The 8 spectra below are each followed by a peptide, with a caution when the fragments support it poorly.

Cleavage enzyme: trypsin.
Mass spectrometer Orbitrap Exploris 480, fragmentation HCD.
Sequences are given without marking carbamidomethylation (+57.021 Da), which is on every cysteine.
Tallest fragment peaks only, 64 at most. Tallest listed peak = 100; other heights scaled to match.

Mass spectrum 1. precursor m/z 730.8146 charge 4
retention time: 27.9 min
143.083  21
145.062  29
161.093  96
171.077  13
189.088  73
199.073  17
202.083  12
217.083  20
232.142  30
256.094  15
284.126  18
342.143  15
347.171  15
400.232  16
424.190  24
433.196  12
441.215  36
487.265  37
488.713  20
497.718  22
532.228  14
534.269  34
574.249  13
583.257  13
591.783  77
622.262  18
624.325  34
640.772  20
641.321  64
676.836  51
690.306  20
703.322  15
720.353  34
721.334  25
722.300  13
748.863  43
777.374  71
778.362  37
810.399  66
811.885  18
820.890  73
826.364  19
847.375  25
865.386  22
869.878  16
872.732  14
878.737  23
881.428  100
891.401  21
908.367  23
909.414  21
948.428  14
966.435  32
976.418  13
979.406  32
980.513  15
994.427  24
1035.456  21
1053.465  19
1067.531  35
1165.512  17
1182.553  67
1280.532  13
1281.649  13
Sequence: TSPADHGGSVGSESGGSAVDSVAGEHSVS[+79.9663]GR
Match confidence: highly likely, 90%
Close rivals: TSPADHGGSVGSESGGSAVDSVAGEHS[+79.9663]VSGR - less likely, 5%
Molecular formula: C112H179N38O52P
Precursor error: +0.8 ppm
Measured neutral mass: 2919.229 Da
Residues whose order the peaks leave open: T1-S2, P3-V10, G15-A18, S21-V22, H26-S29, G30-R31
Marked peaks, assuming the first:
* 232.142 = y2
* 722.300 = y6
* 908.367 = y8
* 979.406 = y9
* 1165.512 = y11
* 583.257 = y11^2
* 1280.532 = y12
* 640.772 = y12^2
* 690.306 = y13^2
* 826.364 = y17^2
* 869.878 = y18^2
* 189.088 = b2
* 909.414 = b10
* 966.435 = b11
* 1053.465 = b12
* 1035.456 = b24^2
* 400.232 = y4-98
* 487.265 = y5-98
* 624.325 = y6-98
* 881.428 = y9-98
* 441.215 = y9-98^2
* 1067.531 = y11-98
* 534.269 = y11-98^2
* 574.249 = y11-18^2
* 1182.553 = y12-98
* 591.783 = y12-98^2
* 641.321 = y13-98^2
* 676.836 = y14-98^2
* 720.353 = y15-98^2
* 748.863 = y16-98^2
* 777.374 = y17-98^2
* 820.890 = y18-98^2
* 171.077 = b2-18
* 891.401 = b10-18
* 948.428 = b11-18
* 161.093 = a2
* 145.062 = int. GS
* 199.073 = int. SE-18
* 202.083 = int. GGS
* 217.083 = int. SE
* 284.126 = int. PAD

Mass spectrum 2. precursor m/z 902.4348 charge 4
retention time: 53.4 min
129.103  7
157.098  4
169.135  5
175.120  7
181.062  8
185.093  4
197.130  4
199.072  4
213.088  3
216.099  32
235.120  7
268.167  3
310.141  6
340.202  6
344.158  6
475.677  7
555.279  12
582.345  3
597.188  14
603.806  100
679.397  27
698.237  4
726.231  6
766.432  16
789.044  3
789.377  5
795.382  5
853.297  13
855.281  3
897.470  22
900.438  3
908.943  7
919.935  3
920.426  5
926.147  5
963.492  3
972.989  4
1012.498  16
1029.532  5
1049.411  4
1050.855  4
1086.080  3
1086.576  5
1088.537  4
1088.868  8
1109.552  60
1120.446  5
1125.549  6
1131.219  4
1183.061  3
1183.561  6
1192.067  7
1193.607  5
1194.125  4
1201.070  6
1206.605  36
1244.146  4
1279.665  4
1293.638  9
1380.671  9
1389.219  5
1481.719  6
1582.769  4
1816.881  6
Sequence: SQQNDEEPVATSQLLKPHTTSSPPDMSPFFLR, carrying a sodium ion in place of a proton (+21.982 Da) at an undetermined site
Match confidence: highly likely, 90%
Measured neutral mass: 3605.710 Da
Marked peaks:
* 175.120 = y1
* 582.345 = y4
* 679.397 = y5
* 340.202 = y5^2
* 766.432 = y6
* 897.470 = y7
* 1012.498 = y8
* 1109.552 = y9
* 555.279 = y9^2
* 1206.605 = y10
* 603.806 = y10^2
* 1293.638 = y11
* 1380.671 = y12
* 1481.719 = y13
* 1582.769 = y14
* 1816.881 = y16
* 908.943 = y16^2
* 972.989 = y17^2
* 1029.532 = y18^2
* 1086.080 = y19^2
* 1244.146 = y22^2
* 1279.665 = y23^2
* 1088.537 = y29^3
* 1131.219 = y30^3
* 216.099 = b2
* 344.158 = b3
* 853.297 = b7
* 1049.411 = b9
* 1201.070 = b22^2
* 900.438 = y16-17^2
* 199.072 = b2-17
* 1192.067 = b22-18^2
* 157.098 = int. SP-28
* 169.135 = int. PV-28
* 185.093 = int. SP
* 197.130 = int. PV
* 213.088 = int. PD
* 235.120 = int. PH
* 268.167 = int. PVA
* 310.141 = int. PPD
* 1086.576 = y19^2 iso1
* 1088.868 = y29^3 iso1

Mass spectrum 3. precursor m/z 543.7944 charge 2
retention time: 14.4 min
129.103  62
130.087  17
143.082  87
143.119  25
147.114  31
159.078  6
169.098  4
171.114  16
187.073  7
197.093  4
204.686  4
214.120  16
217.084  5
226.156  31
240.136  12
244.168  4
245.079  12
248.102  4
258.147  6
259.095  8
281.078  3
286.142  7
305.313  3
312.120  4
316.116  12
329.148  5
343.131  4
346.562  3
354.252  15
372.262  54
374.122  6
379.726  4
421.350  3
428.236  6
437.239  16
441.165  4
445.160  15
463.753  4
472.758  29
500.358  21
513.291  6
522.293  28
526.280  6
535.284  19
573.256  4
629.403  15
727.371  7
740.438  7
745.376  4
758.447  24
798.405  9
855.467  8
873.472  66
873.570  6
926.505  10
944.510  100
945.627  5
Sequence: [+43.0058]-VADEEKPKK
Match confidence: about even, 45%
Close rivals: something else - about even, 55%
Measured neutral mass: 1085.574 Da
Marked peaks:
* 147.114 = y1
* 372.262 = y3
* 500.358 = y4
* 629.403 = y5
* 758.447 = y6
* 379.726 = y6^2
* 873.472 = y7
* 437.239 = y7^2
* 944.510 = y8
* 472.758 = y8^2
* 143.082 = b1
* 214.120 = b2
* 329.148 = b3
* 129.103 = y1-18
* 130.087 = y1-17
* 354.252 = y3-18
* 740.438 = y6-18
* 855.467 = y7-18
* 428.236 = y7-18^2
* 926.505 = y8-18
* 463.753 = y8-18^2
* 535.284 = p-17^2
* 159.078 = int. AD-28
* 187.073 = int. AD
* 217.084 = int. DE-28
* 226.156 = int. KP
* 240.136 = int. EK-18
* 245.079 = int. DE
* 258.147 = int. EK
* 259.095 = int. EE
* 316.116 = int. ADE
* 374.122 = int. DEE
* 445.160 = int. ADEE

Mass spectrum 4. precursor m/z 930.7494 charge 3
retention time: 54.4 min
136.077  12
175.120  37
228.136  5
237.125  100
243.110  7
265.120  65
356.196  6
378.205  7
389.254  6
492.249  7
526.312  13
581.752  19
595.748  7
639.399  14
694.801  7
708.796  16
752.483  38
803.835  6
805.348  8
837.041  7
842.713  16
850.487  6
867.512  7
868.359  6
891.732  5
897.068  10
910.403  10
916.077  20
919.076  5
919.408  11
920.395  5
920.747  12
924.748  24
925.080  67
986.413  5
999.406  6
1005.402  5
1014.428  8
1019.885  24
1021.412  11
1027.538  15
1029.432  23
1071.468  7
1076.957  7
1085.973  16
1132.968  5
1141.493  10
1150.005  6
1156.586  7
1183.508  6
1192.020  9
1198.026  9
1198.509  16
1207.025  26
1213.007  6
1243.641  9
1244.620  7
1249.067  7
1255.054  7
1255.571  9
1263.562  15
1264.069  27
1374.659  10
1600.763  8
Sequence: TYINQLSMNSPEMSECDILHTLR, carrying a potassium ion in place of a proton (+37.956 Da) at an undetermined site
Match confidence: highly likely, 90%
Measured neutral mass: 2789.226 Da
Marked peaks:
* 175.120 = y1
* 389.254 = y3
* 526.312 = y4
* 639.399 = y5
* 752.483 = y6
* 867.512 = y7
* 1027.538 = y8
* 1156.586 = y9
* 1374.659 = y11
* 920.395 = y15^2
* 1029.432 = y17^2
* 1085.973 = y18^2
* 1150.005 = y19^2
* 1207.025 = y20^2
* 1263.562 = y21^2
* 842.713 = y21^3
* 897.068 = y22^3
* 265.120 = b2
* 378.205 = b3
* 492.249 = b4
* 850.487 = y7-17
* 1141.493 = y19-17^2
* 1198.026 = y20-18^2
* 1198.509 = y20-17^2
* 1255.054 = y21-17^2
* 237.125 = a2
* 924.748 = p-18^3
* 925.080 = p-17^3
* 228.136 = int. IN
* 243.110 = int. NQ
* 356.196 = int. INQ
* 136.077 = imm. Y
* 1264.069 = y21^2 iso1

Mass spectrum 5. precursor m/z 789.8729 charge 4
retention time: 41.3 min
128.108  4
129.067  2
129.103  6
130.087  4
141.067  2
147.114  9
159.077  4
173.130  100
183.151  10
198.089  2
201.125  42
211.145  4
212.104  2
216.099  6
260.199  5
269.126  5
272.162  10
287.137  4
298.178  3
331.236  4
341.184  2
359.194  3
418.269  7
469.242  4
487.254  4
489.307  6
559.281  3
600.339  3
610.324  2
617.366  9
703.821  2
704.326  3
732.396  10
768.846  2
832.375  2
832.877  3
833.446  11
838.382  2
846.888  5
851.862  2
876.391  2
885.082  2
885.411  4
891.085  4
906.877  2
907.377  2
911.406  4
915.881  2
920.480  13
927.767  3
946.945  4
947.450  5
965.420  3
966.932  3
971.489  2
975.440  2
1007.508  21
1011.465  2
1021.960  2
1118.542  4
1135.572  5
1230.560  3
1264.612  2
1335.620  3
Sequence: TVASQPISTQTLVEGENDEQSSTDQASAIK plus a sodium ion in place of a proton (+21.982 Da), site not determined
Match confidence: highly likely, 90%
Measured neutral mass: 3155.462 Da
Marked peaks:
* 147.114 = y1
* 260.199 = y2
* 331.236 = y3
* 418.269 = y4
* 489.307 = y5
* 617.366 = y6
* 732.396 = y7
* 833.446 = y8
* 920.480 = y9
* 1007.508 = y10
* 1135.572 = y11
* 1264.612 = y12
* 965.420 = y18^2
* 1021.960 = y19^2
* 1230.560 = y23^2
* 1335.620 = y25^2
* 201.125 = b2
* 272.162 = b3
* 359.194 = b4
* 487.254 = b5
* 129.103 = y1-18
* 130.087 = y1-17
* 600.339 = y6-17
* 1118.542 = y11-17
* 559.281 = y11-18^2
* 906.877 = y17-18^2
* 907.377 = y17-17^2
* 341.184 = b4-18
* 469.242 = b5-18
* 173.130 = a2
* 141.067 = int. AS-18
* 159.077 = int. AS
* 183.151 = int. PI-28
* 198.089 = int. SQ-18
* 211.145 = int. PI
* 216.099 = int. SQ
* 269.126 = int. ASQ-18
* 287.137 = int. ASQ
* 298.178 = int. PIS

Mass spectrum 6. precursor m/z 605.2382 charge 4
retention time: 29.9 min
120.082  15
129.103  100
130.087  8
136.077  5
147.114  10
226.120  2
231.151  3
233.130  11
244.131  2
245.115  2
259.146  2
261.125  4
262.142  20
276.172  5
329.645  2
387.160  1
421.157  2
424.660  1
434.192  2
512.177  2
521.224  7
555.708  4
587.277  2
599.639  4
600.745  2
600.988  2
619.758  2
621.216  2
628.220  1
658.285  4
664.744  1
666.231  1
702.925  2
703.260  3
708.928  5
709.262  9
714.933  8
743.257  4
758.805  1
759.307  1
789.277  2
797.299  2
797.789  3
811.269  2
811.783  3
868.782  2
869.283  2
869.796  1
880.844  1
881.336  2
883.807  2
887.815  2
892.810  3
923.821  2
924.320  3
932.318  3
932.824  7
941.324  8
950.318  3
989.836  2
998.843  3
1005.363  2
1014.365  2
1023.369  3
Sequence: FKPYCNFDKYDEDHSGDDK plus a calcium ion in place of two protons (+37.947 Da), site not determined
Match confidence: highly likely, 90%
Measured neutral mass: 2416.924 Da
Marked peaks:
* 147.114 = y1
* 262.142 = y2
* 434.192 = y4
* 521.224 = y5
* 658.285 = y6
* 329.645 = y6^2
* 387.160 = y7^2
* 628.220 = y15^3
* 1023.369 = y16^2
* 714.933 = y17^3
* 276.172 = b2
* 555.708 = b8^2
* 619.758 = b9^2
* 758.805 = b11^2
* 880.844 = b13^2
* 129.103 = y1-18
* 130.087 = y1-17
* 244.131 = y2-18
* 245.115 = y2-17
* 932.824 = y15-18^2
* 1014.365 = y16-18^2
* 259.146 = b2-17
* 600.745 = p-18^4
* 600.988 = p-17^4
* 421.157 = int. PYC
* 120.082 = imm. F
* 136.077 = imm. Y
* 759.307 = b11^2 iso1

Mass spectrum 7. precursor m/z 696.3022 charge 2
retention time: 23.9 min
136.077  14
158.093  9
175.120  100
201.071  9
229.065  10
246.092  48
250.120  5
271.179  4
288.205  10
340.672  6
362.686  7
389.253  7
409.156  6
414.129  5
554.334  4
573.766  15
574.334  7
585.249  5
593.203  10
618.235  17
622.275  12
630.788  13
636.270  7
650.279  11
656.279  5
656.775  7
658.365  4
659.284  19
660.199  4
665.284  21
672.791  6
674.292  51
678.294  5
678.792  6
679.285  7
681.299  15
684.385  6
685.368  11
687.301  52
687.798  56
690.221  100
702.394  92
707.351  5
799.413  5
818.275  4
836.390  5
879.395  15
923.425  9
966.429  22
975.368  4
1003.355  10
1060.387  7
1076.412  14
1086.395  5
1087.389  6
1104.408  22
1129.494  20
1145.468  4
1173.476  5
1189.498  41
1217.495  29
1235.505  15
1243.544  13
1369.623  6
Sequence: MNYSGDQGQTIR, carrying a sodium ion in place of a proton (+21.982 Da) at an undetermined site
Match confidence: highly likely, 90%
Measured neutral mass: 1390.590 Da
Marked peaks:
* 175.120 = y1
* 288.205 = y2
* 389.253 = y3
* 574.334 = y5
* 702.394 = y6
* 573.766 = y10^2
* 630.788 = y11^2
* 246.092 = b2
* 409.156 = b3
* 690.221 = b6
* 818.275 = b7
* 1003.355 = b9
* 1104.408 = b10
* 1217.495 = b11
* 158.093 = y1-17
* 271.179 = y2-17
* 684.385 = y6-18
* 685.368 = y6-17
* 879.395 = y8-17
* 966.429 = y9-17
* 1129.494 = y10-17
* 1243.544 = y11-17
* 622.275 = y11-17^2
* 229.065 = b2-17
* 1086.395 = b10-18
* 1087.389 = b10-17
* 975.368 = a9
* 1076.412 = a10
* 1189.498 = a11
* 687.301 = p-18^2
* 687.798 = p-17^2
* 136.077 = imm. Y

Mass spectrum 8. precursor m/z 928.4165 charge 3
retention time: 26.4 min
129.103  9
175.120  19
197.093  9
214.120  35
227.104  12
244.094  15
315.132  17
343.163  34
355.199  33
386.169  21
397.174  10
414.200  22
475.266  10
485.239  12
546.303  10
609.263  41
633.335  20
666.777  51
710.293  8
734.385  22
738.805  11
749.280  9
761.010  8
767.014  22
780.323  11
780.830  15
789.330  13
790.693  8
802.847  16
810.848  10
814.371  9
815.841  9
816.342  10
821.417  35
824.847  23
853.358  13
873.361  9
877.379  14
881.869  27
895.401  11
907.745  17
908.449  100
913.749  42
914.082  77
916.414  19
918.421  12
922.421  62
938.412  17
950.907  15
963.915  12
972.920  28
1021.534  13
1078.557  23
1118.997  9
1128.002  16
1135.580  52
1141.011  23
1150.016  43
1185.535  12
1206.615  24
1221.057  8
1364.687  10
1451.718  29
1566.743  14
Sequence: VNEAAPEKPQDDSGTAGGISSTSASVNR, carrying a calcium ion in place of two protons (+37.947 Da) at an undetermined site
Match confidence: highly likely, 90%
Measured neutral mass: 2782.228 Da
Marked peaks:
* 175.120 = y1
* 475.266 = y4
* 546.303 = y5
* 633.335 = y6
* 734.385 = y7
* 821.417 = y8
* 908.449 = y9
* 1021.534 = y10
* 1078.557 = y11
* 1135.580 = y12
* 1206.615 = y13
* 1364.687 = y15
* 1451.718 = y16
* 1566.743 = y17
* 1150.016 = y23^2
* 1185.535 = y24^2
* 1221.057 = y25^2
* 814.371 = y25^3
* 895.401 = y27^3
* 214.120 = b2
* 343.163 = b3
* 414.200 = b4
* 485.239 = b5
* 749.280 = b7
* 877.379 = b8
* 609.263 = b11^2
* 666.777 = b12^2
* 710.293 = b13^2
* 738.805 = b14^2
* 789.330 = b15^2
* 824.847 = b16^2
* 853.358 = b17^2
* 881.869 = b18^2
* 938.412 = b19^2
* 1141.011 = y23-18^2
* 197.093 = b2-17
* 397.174 = b4-17
* 780.323 = b15-18^2
* 815.841 = b16-18^2
* 873.361 = b18-17^2
* 972.920 = b20-18^2
* 922.421 = p-18^3
* 244.094 = int. NE
* 315.132 = int. NEA
* 386.169 = int. NEAA
* 780.830 = b15-18^2 iso1
* 816.342 = b16-18^2 iso1